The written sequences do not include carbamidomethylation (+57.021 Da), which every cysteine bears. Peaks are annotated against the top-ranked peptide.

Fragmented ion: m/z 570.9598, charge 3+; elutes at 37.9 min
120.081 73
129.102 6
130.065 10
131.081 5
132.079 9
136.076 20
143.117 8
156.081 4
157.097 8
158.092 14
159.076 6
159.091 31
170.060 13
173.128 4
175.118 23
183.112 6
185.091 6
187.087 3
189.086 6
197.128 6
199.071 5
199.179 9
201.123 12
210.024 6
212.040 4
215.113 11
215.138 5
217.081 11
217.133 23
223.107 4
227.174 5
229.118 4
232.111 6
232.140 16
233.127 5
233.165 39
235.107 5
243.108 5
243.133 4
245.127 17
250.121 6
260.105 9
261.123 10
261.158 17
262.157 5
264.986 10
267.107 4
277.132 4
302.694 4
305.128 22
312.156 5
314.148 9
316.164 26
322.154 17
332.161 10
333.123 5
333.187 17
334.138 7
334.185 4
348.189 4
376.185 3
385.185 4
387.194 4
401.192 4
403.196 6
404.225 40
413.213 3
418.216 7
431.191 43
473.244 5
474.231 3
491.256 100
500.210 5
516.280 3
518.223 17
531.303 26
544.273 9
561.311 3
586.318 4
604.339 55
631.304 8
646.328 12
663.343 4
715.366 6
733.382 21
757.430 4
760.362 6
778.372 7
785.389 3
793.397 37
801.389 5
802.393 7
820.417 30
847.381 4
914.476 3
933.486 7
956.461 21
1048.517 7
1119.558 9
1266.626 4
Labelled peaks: [(175.118, "y1 +R"), (232.140, "y2 +G"), (333.187, "y3 +T"), (404.225, "y4 +A"), (491.256, "y5 +S"), (604.339, "y6 +L"), (733.382, "y7 +E"), (820.417, "y8 +S"), (933.486, "y9 +L"), (1048.517, "y10 +D"), (1119.558, "y11 +A"), (1266.626, "y12 +F"), (261.158, "b2 +IF"), (348.189, "b3 +S"), (663.343, "b6 +PFA"), (778.372, "b7 +D"), (158.092, "y1-NH3"), (215.113, "y2-NH3"), (316.164, "y3-NH3"), (387.194, "y4-NH3"), (473.244, "y5-H2O"), (474.231, "y5-NH3"), (715.366, "y7-H2O"), (802.393, "y8-H2O"), (760.362, "b7-H2O"), (233.165, "a2"), (131.081, "internal SA-CO"), (157.097, "internal SP-CO"), (159.076, "internal SA"), (173.128, "internal LS-CO"), (183.112, "internal LS-H2O"), (185.091, "internal SP"), (189.086, "internal SE-CO"), (199.071, "internal SE-H2O"), (201.123, "internal LS"), (215.138, "internal EL-CO"), (217.081, "internal SE"), (217.133, "internal PF-CO"), (229.118, "internal DL"), (235.107, "internal FS"), (243.133, "internal EL"), (245.127, "internal PF"), (314.148, "internal FSP-H2O"), (332.161, "internal FSP"), (334.138, "internal FAD"), (403.196, "internal SPFA"), (431.191, "internal PFAD"), (544.273, "internal PFADL"), (631.304, "internal PFADLS"), (120.081, "imm(F)")]
Likeliest peptide: IFSPFADLSELSATGR
Reliability: near certain
Chemical formula: C77H119N19O25; Mass error: -2.8 ppm; Share of listed intensity explained: 64%; Bond coverage: 14 of 15; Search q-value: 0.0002; Protein match: Protein Z-dependent protease inhibitor (SERPINA10, Q9UK55); Taxon: Homo sapiens; Order taken from the database: I1-F2

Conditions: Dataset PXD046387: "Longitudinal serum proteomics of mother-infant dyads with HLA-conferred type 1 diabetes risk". This sample is of Homo sapiens origin. Sample conditions: material: serum; clinical group: HLA-conferred type 1 diabetes risk; time: time of delivery. Proteins were cut into peptides with trypsin. Instrument: Q Exactive HF, HCD.